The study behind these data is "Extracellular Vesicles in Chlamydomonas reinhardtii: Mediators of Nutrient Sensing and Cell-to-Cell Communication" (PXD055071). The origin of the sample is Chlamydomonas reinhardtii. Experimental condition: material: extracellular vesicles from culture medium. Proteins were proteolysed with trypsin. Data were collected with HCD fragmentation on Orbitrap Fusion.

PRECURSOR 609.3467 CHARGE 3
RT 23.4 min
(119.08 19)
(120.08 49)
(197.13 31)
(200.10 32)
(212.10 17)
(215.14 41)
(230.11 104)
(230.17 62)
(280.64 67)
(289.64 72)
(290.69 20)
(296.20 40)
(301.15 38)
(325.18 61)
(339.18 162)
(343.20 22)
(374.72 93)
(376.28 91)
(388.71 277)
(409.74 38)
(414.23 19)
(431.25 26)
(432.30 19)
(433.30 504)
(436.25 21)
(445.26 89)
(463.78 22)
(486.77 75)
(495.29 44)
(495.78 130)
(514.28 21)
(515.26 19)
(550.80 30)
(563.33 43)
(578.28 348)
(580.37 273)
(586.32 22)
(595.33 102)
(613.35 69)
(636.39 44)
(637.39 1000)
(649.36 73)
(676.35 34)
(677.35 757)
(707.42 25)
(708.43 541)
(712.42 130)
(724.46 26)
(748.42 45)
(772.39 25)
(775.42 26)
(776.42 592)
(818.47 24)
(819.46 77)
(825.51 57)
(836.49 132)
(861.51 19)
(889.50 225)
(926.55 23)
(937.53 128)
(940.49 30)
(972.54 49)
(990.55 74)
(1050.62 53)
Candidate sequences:
#1 (tmt)-GGSM(ox)VVLTQAGFGK(tmt) - 0.99
Modifications: a TMT 6/10/11-plex tag on the N-terminus, oxidation on M4 and a TMT 6/10/11-plex tag on K14; Precursor error: +0.5 ppm; Explained intensity: 77%; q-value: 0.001; Protein: Uncharacterized protein (CHLRE_07g321400v5, A0A2K3DJ22); Species: Chlamydomonas reinhardtii; Observed mass: 1825.018 Da; Order not fixed by the main ion series: G1-S3
Peak assignments:
mz,ion
637.39,y4+
677.35,b5+
776.42,b6+
708.43,y5+
433.30,y2+
578.28,b4+
580.37,y3+
889.50,b7+
836.49,y6+
712.42,b6-CH4SO+
937.53,y7+
230.11,int(TQ)
376.28,y1+
819.46,y6-NH3+
990.55,b8+
649.36,a5+
613.35,b5-CH4SO+
230.17,intact tag
825.51,b7-CH4SO+
1050.62,y8+
972.54,b8-H2O+
120.08,immonium F
748.42,a6+
215.14,int(LT)
301.15,int(TQA)
200.10,int(QA)
197.13,int(LT-H2O)
431.25,b3+
926.55,b8-CH4SO+
343.20,int(LTQ)
514.28,b4-CH4SO+
290.69,y3++
414.23,int(LTQA)
861.51,a7+
212.10,int(TQ-H2O)